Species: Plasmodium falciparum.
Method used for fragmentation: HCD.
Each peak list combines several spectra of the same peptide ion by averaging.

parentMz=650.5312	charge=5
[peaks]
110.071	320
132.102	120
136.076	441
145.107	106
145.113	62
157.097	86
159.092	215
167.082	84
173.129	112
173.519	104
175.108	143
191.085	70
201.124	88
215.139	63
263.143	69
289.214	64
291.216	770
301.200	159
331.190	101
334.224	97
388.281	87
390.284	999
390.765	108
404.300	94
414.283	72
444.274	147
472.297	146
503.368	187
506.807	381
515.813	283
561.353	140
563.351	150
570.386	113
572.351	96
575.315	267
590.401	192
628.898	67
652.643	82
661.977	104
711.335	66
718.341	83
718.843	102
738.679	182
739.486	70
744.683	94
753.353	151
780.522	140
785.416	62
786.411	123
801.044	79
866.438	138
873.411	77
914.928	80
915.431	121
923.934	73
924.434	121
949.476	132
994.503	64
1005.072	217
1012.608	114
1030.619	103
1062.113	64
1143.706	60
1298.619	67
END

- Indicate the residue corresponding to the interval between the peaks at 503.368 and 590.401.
  Measured gap 87.033 versus residue mass 87.032: a match to serine (S).

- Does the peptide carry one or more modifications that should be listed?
  Yes, report an iTRAQ 4-plex tag on the N-terminus and an iTRAQ 4-plex tag on K24.

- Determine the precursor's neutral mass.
  Mass (neutral) 3247.620 Da, computed as (m/z − 1.00728) × 5.

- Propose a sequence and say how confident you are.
  (+144.10)-WIMPNYWYHYFTHFTVSSGPSIVK(+144.10)
ID confidence: 0.99

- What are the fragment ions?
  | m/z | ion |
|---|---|
| 110.071 | immonium H |
| 136.076 | immonium Y |
| 145.107 | cleaved tag |
| 159.092 | immonium W |
| 173.129 | int TV-CO |
| 201.124 | int TV |
| 291.216 | y1 |
| 331.190 | b1 |
| 390.284 | y2 |
| 444.274 | b2 |
| 503.368 | y3 |
| 575.315 | b3 |
| 590.401 | y4 |
| 661.977 | b13(3+) |
| 718.341 | b9(2+) |
| 718.843 | b9(2+) 13C |
| 744.683 | b15(3+) |
| 786.411 | b5 |
| 873.411 | b11(2+) |
| 914.928 | b12-H2O(2+) |
| 915.431 | b12-H2O(2+) 13C |
| 923.934 | b12(2+) |
| 924.434 | b12(2+) 13C |
| 949.476 | b6 |
| 1298.619 | b8 |

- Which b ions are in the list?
  b1, b2, b3, b5, b6, b8, b9, b11, b12, b13 and b15.

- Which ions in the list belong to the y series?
  y1, y2, y3 and y4.

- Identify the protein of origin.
  Glideosome-associated protein 50 (GAP50, Q8I2X3), residues 144 to 167.

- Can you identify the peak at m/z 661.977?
  m/z 661.977 is b13(3+): the first 13 residues (WIMPNYWYHYFTH), charge 3+.